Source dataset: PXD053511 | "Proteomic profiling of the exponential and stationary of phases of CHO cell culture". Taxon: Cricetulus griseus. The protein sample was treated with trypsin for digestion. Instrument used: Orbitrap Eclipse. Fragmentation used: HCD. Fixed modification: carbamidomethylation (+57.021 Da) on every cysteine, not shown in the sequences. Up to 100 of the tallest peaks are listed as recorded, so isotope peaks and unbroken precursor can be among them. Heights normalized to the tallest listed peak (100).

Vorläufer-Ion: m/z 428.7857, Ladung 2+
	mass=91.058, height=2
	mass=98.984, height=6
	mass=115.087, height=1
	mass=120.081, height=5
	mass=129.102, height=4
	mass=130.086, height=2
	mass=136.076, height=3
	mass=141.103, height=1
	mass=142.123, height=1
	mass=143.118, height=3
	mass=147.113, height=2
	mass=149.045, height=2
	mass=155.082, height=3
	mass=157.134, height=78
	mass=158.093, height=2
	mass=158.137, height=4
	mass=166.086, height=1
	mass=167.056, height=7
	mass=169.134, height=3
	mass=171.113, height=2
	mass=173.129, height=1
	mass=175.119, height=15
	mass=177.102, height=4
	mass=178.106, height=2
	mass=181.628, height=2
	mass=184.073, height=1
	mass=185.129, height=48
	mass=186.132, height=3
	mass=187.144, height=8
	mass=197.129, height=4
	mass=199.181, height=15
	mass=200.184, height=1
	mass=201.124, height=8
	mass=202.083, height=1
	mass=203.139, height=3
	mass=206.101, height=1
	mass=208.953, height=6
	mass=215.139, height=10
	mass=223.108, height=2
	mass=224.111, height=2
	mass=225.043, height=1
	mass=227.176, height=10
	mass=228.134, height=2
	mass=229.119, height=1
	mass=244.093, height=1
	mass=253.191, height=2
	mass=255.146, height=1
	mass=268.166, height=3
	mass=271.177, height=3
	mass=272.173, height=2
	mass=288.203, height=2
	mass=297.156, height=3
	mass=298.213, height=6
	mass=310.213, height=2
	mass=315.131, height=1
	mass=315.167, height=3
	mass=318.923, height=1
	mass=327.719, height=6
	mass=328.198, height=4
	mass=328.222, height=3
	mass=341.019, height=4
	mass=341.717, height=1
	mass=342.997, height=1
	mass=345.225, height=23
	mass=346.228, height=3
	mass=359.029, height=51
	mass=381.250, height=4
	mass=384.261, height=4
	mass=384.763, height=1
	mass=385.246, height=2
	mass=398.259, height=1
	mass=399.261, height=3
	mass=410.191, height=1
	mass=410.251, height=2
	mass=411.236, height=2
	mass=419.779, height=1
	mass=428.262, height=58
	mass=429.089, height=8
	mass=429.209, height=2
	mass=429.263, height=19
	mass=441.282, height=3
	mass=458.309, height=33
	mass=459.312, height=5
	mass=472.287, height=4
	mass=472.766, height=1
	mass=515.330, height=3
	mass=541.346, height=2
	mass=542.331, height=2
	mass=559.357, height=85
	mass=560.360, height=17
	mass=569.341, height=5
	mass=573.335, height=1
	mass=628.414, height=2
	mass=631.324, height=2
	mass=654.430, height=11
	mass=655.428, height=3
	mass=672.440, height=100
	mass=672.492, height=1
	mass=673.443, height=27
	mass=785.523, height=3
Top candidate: ALLTLGIR
Confidence: 99%
Modified residues: none; Formula: C39H73N11O10; Calculated mass: 855.5542 Da; Matched intensity: 67%; Bonds covered: 7 of 7; Measured neutral mass: 855.557 Da; Order taken from the database: none
Marked peaks: 143.118 int LG-CO | 157.134 a(2) | 158.093 y(1)-NH3 | 158.137 a(2) iso1 | 171.113 int LG | 175.119 y(1) | 185.129 b(2) | 186.132 b(2) iso1 | 187.144 int LT-CO | 197.129 int LT-H2O | 199.181 int LL-CO | 200.184 int LL-CO iso1 | 215.139 int LT | 227.176 int LL | 271.177 y(2)-NH3 | 288.203 y(2) | 298.213 b(3) | 310.213 int LLT-H2O | 327.719 y(6)-H2O 2+ | 328.198 y(3)-NH3 | 328.222 int LLT | 345.225 y(3) | 346.228 y(3) iso1 | 381.250 b(4)-H2O | 384.261 y(7)-H2O 2+ | 384.763 y(7)-H2O 2+ iso1 | 385.246 int LTLG | 399.261 b(4) | 419.779 parent-H2O 2+ | 441.282 y(4)-NH3 | 458.309 y(4) | 459.312 y(4) iso1 | 541.346 y(5)-H2O | 542.331 y(5)-NH3 | 559.357 y(5) | 560.360 y(5) iso1 | 654.430 y(6)-H2O | 655.428 y(6)-H2O iso1 | 672.440 y(6) | 673.443 y(6) iso1 | 785.523 y(7)